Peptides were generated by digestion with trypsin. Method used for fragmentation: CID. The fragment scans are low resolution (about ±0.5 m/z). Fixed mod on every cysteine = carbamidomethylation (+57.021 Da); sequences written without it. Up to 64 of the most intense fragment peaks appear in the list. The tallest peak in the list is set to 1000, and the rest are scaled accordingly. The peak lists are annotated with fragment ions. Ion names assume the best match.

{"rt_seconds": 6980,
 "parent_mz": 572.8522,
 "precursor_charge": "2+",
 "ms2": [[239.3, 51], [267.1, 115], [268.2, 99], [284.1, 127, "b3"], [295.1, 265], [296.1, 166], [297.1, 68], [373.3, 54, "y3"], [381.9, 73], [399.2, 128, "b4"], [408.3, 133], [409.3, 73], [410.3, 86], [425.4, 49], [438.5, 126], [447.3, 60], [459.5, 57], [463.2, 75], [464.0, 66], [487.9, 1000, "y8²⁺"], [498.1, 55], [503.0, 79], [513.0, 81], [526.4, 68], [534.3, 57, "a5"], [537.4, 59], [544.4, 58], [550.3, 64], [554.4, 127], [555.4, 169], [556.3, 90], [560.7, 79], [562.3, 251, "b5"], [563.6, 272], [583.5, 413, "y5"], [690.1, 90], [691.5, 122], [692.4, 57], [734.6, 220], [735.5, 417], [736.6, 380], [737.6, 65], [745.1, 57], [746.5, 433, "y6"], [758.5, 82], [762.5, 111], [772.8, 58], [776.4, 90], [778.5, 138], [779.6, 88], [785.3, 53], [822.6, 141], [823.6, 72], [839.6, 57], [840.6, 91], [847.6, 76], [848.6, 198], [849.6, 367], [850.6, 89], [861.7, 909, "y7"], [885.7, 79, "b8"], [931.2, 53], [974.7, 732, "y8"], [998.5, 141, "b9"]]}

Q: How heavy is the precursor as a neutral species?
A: M = (m/z − 1.00728) × 2 = 1143.690 Da.

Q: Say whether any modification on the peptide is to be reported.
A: None to report.

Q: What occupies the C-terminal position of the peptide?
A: Lysine, i.e. K.

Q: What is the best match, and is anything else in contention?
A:
1) GIIDYPILLK (firm)